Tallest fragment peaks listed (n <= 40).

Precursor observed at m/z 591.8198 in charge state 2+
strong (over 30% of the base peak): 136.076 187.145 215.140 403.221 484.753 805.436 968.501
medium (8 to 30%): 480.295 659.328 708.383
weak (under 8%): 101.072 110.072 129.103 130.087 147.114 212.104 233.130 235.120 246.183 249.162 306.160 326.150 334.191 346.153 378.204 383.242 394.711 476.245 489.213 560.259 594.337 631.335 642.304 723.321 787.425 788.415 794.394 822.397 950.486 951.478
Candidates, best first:
* TIYPNNPHVK | very strong, 99%
Calculated mass: 1181.6193 Da
Error: +4.8 ppm
Explained intensity: 93%
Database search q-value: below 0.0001
From protein: Sulfite reductase (NADPH) (DEACI_4027, A0A8S0WRB9)
Taxon: Acididesulfobacillus acetoxydans
Order not fixed by the main ion series: T1-I2
Annotated peaks: 110.072 -> H immonium, 129.103 -> y1-H2O, 130.087 -> y1-NH3, 136.076 -> Y immonium, 147.114 -> y1, 187.145 -> a2, 212.104 -> internal PN, 215.140 -> b2, 235.120 -> internal PH, 246.183 -> y2, 326.150 -> internal PNN, 334.191 -> internal PHV, 378.204 -> b3, 383.242 -> y3, 394.711 -> y7-NH3(2+), 403.221 -> y7(2+), 476.245 -> y8-NH3(2+), 480.295 -> y4, 484.753 -> y8(2+), 489.213 -> internal YPNN, 560.259 -> internal PNNPH, 594.337 -> y5, 659.328 -> internal PNNPHV, 708.383 -> y6, 788.415 -> y7-NH3, 805.436 -> y7, 951.478 -> y8-NH3, 968.501 -> y8

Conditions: The sample is from Acididesulfobacillus acetoxydans. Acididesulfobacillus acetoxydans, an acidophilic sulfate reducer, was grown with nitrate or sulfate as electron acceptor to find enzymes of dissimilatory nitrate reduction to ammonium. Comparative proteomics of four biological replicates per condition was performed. Enzyme: trypsin. Note that the data were acquired on Orbitrap Exploris 480 with HCD fragmentation.